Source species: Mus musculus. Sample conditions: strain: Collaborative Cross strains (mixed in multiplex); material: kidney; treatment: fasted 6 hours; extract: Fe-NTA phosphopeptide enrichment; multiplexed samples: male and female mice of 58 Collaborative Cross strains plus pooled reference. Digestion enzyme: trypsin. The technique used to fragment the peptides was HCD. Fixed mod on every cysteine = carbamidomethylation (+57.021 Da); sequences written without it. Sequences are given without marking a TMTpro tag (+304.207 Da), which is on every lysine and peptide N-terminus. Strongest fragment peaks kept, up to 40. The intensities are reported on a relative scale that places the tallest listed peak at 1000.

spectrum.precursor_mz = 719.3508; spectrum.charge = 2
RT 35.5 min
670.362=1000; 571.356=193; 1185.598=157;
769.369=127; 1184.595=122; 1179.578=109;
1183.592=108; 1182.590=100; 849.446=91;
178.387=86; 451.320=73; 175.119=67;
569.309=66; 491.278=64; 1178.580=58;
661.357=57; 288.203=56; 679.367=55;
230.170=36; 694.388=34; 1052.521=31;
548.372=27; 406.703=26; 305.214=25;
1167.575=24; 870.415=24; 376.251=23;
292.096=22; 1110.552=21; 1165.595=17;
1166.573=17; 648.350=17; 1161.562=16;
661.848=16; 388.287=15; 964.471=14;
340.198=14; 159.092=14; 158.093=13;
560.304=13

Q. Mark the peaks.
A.
y1	175.119
y2	288.203
b1	376.251
b2	491.278
b4	769.369
b5	870.415
y1-NH3	158.093
y5-H3PO4	571.356
y7-H3PO4	849.446
y8-H3PO4	964.471
b7-H3PO4	1052.521
b8-H3PO4	1165.595
precursor-H3PO4++	670.362
cleaved tag	305.214

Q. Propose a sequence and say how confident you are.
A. ADYDTLS[+79.9663]LR (confident)

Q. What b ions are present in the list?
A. b1, b2, b4 and b5.

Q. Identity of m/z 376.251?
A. The peak at m/z 376.251 is b1: the first residue (A), charge 1+.